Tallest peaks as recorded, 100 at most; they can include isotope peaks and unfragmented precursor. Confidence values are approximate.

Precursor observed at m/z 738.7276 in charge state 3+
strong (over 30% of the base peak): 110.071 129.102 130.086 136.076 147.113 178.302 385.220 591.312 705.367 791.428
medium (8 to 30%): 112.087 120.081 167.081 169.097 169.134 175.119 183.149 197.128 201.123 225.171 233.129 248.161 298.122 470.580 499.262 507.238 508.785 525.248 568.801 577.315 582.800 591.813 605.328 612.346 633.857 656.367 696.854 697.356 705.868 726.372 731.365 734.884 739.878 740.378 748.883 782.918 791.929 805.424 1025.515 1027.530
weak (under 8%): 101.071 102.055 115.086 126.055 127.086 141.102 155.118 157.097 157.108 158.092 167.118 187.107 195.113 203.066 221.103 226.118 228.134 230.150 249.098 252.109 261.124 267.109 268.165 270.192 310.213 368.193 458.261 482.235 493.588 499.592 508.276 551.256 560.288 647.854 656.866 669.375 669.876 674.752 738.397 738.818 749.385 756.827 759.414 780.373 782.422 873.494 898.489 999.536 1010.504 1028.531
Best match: RIDNIFREHIDSLPPYTK
Certainty: near certain, 99%
Formula: C100H156N28O29; Precursor error: +0.8 ppm; Explained intensity: 57%
Peak annotations: 102.055 imm(E); 110.071 imm(H); 112.087 imm(R-NH3); 120.081 imm(F); 127.086 b2-NH3++; 129.102 y1-H2O; 130.086 y1-NH3; 136.076 imm(Y); 147.113 y1; 167.118 int(PP-CO); 195.113 int(PP); 201.123 int(SL); 203.066 int(DS); 228.134 int(NI); 230.150 y2-H2O; 233.129 int(PY-CO); 248.161 y2; 249.098 int(EH-H2O); 261.124 int(PY); 267.109 int(EH); 270.192 b2; 368.193 b3-NH3; 385.220 b3; 458.261 b7++; 482.235 b4-NH3; 499.262 b4; 508.276 y4; 582.800 b9-NH3++; 591.312 b9++; 591.813 b9++ isotope; 605.328 y5; 612.346 b5; 647.854 b10++; 696.854 b11-NH3++; 697.356 b11-NH3++ isotope; 705.367 b11++; 705.868 b11++ isotope; 748.883 b12++; 749.385 b12++ isotope; 759.414 b6; 805.424 b13++; 898.489 b7-NH3; 1027.530 b8-NH3; 1028.531 b8-NH3 isotope

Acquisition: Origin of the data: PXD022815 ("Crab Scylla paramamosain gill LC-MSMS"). organism=Scylla paramamosain. Cleaved with trypsin. Setup: Orbitrap Fusion Lumos, HCD.